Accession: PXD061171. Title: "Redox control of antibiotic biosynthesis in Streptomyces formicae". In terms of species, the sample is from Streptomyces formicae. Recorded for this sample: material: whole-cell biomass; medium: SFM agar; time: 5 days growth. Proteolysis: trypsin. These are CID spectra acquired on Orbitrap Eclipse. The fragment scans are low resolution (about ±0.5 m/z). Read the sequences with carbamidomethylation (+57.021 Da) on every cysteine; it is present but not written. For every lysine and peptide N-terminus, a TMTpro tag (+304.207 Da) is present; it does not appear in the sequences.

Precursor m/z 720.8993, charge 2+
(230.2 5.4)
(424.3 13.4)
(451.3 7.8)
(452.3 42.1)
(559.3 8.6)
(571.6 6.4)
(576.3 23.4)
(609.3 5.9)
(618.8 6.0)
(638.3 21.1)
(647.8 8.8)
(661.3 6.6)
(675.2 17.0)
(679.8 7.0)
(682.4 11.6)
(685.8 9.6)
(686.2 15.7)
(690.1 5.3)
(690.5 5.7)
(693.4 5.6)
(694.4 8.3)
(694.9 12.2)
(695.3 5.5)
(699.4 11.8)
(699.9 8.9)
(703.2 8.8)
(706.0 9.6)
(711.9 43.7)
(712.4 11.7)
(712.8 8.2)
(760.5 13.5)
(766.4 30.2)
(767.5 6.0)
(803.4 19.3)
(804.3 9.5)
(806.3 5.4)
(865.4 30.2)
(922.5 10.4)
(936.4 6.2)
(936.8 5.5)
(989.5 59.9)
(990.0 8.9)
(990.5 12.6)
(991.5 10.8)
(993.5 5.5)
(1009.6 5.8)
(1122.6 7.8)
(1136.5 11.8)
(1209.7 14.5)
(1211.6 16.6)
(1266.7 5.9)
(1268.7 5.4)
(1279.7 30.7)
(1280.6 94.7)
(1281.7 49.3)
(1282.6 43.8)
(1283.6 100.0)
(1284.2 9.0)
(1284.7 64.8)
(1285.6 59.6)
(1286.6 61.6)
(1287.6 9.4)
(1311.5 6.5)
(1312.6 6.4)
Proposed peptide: FWQVGSLSGR (prob. 0.99)
Elemental formula: C60[13C]7H102N16[15N]2O17
Bonds covered: 9 of 9
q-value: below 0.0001
Species: Streptomyces formicae
Neutral mass: 1439.784 Da
Ion assignments:
(230.2 5.4) [n/a]
(424.3 13.4) [a(1)]
(451.3 7.8) [n/a]
(452.3 42.1) [b(1)]
(559.3 8.6) [y(6)-NH3]
(571.6 6.4) [n/a]
(576.3 23.4) [y(6)]
(609.3 5.9) [n/a]
(618.8 6.0) [n/a]
(638.3 21.1) [b(2)]
(647.8 8.8) [n/a]
(661.3 6.6) [n/a]
(675.2 17.0) [y(7)]
(679.8 7.0) [n/a]
(682.4 11.6) [n/a]
(685.8 9.6) [n/a]
(686.2 15.7) [n/a]
(690.1 5.3) [n/a]
(690.5 5.7) [n/a]
(693.4 5.6) [n/a]
(694.4 8.3) [n/a]
(694.9 12.2) [n/a]
(695.3 5.5) [n/a]
(699.4 11.8) [n/a]
(699.9 8.9) [n/a]
(703.2 8.8) [n/a]
(706.0 9.6) [n/a]
(711.9 43.7) [precursor-H2O++]
(712.4 11.7) [n/a]
(712.8 8.2) [n/a]
(760.5 13.5) [n/a]
(766.4 30.2) [b(3)]
(767.5 6.0) [b(3) M+1]
(803.4 19.3) [y(8)]
(804.3 9.5) [y(8) M+1]
(806.3 5.4) [n/a]
(865.4 30.2) [b(4)]
(922.5 10.4) [b(5)]
(936.4 6.2) [n/a]
(936.8 5.5) [n/a]
(989.5 59.9) [y(9)]
(990.0 8.9) [n/a]
(990.5 12.6) [n/a]
(991.5 10.8) [n/a]
(993.5 5.5) [n/a]
(1009.6 5.8) [b(6)]
(1122.6 7.8) [b(7)]
(1136.5 11.8) [n/a]
(1209.7 14.5) [b(8)]
(1211.6 16.6) [n/a]
(1266.7 5.9) [b(9)]
(1268.7 5.4) [n/a]
(1279.7 30.7) [n/a]
(1280.6 94.7) [n/a]
(1281.7 49.3) [n/a]
(1282.6 43.8) [n/a]
(1283.6 100.0) [n/a]
(1284.2 9.0) [n/a]
(1284.7 64.8) [n/a]
(1285.6 59.6) [n/a]
(1286.6 61.6) [n/a]
(1287.6 9.4) [n/a]
(1311.5 6.5) [n/a]
(1312.6 6.4) [n/a]